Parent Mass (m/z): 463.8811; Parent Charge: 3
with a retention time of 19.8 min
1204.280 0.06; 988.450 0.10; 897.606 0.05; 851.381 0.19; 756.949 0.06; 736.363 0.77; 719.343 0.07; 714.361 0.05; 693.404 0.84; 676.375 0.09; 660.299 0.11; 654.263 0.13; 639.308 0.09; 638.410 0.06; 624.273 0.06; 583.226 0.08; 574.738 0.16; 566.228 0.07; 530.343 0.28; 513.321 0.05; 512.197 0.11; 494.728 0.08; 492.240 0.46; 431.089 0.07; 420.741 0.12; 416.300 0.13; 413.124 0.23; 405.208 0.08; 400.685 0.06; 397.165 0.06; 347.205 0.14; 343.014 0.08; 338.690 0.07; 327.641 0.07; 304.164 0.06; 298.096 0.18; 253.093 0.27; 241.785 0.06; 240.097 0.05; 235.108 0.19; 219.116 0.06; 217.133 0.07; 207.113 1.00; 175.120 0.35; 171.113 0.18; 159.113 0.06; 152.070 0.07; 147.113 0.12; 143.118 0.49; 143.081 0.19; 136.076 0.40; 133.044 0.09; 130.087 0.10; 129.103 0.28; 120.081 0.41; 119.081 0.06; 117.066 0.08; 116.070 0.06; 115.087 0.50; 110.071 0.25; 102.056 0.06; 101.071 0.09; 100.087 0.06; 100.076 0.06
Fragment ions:
175.120  y1 +R
304.164  y2 +E
405.208  y3 +T
492.240  y4 +S
639.308  y5 +F
736.363  y6 +P
851.381  y7 +D
988.450  y8 +H
494.728  y8++
574.738  y9++ +C(+57.02)
624.273  y10++ +V
143.081  b2 +AA
654.263  b6
327.641  b6++
719.343  y6-NH3
566.228  y9-NH3++
115.087  a2
397.165  VC(+57.02)H internal
413.124  C(+57.02)HD internal
102.056  E immonium
110.071  H immonium
120.081  F immonium
133.044  C(cam) immonium
Hits:
1) AAVC(+57.02)HDPFSTER | 99%
Mods: carbamidomethylation on C4
Formula: C58H88N18O20S
Error: +5.2 ppm
Bond coverage: 10 of 11
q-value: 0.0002
Protein: Ribose-5-phosphate isomerase B (rpiB, B0MG79)
Stretches of unproven order: none

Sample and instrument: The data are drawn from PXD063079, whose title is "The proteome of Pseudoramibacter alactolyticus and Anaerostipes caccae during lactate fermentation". The study's record names Anaerostipes caccae and Pseudoramibacter alactolyticus. Experimental condition: material: cells; time: mid-exponential phase. The proteins were cleaved with trypsin. The spectra come from Q Exactive, and fragmentation was by HCD.